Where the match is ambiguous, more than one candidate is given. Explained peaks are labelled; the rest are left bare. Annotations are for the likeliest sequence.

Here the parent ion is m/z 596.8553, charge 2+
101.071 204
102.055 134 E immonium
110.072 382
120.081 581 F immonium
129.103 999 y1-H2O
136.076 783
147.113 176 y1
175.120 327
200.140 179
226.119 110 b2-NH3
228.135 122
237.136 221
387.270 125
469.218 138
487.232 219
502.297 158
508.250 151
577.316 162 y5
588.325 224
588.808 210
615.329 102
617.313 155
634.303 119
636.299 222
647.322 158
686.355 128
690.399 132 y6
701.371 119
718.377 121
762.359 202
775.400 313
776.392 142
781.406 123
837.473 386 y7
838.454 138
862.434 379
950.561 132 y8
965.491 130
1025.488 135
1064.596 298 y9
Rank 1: KNIFISLTEK (firm, 99%)
PTMs: none
Formula: C55H93N13O16
Calculated monoisotopic mass: 1191.6863 Da
Cleavages seen: 6 of 9
Protein's organism: Acididesulfobacillus acetoxydans
Observed mass: 1191.696 Da
Residues the ladder does not order: S6-E9
Apparently also in the isolation window: HVYSFQYSGTDDLVR/3 at m/z 596.28, with y1 175.120, b2 237.136, y3 387.270, b4 487.232, y4 502.297, y6 718.377, b6 762.359, y7 775.400, y9 1025.488

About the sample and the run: The specimen is from Acididesulfobacillus acetoxydans. Sample conditions: strain: DSM 29876; material: cells; medium: anoxic basal medium with glycerol and yeast extract; time: mid-exponential phase; treatment: nitrate as electron acceptor (20 mM nitrate). Protease used: trypsin. Fragment spectra were generated by HCD and measured on Orbitrap Exploris 480.